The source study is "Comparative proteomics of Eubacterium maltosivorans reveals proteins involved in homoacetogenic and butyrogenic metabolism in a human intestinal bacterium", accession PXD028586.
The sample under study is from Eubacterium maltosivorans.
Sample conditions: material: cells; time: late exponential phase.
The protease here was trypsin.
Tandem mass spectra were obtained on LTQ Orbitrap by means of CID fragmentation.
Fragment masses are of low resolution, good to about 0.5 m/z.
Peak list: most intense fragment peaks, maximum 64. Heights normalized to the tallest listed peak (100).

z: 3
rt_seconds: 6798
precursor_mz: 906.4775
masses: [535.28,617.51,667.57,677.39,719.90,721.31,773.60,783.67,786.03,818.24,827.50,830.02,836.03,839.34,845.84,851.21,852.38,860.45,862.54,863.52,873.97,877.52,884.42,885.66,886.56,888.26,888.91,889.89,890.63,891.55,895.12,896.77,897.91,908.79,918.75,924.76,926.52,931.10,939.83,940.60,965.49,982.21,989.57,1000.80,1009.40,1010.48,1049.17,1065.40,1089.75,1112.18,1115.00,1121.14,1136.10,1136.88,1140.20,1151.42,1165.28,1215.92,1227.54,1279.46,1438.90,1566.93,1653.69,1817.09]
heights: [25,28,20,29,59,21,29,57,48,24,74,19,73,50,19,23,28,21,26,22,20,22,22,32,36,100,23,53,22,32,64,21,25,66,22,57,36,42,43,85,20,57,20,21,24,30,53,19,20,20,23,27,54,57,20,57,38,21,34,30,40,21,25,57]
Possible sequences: {"AAELLELVGLSDRAQSYPSQLSGGQK": 0.90}
Calculated mass: 2716.4032 Da
Mass error: +2.8 ppm
Matched intensity: 30%
Bonds covered: 9 of 25
Taxon: Eubacterium maltosivorans
Observed mass: 2716.411 Da
Residues whose order the peaks leave open: A1-L7, G9-L10, S11-A14, P18-Q20, L21-S22, G23-K26
Annotation:
  719.90 b14^2
  783.67 b15^2
  827.50 b16^2
  839.34 b8
  884.42 y9-NH3
  908.79 b17^2
  939.83 y18^2
  989.57 y19^2
  1009.40 b10
  1065.40 b20^2
  1151.42 y11
  1165.28 b22^2
  1279.46 y12
  1438.90 b14
  1566.93 b15
  1653.69 b16
  1817.09 b17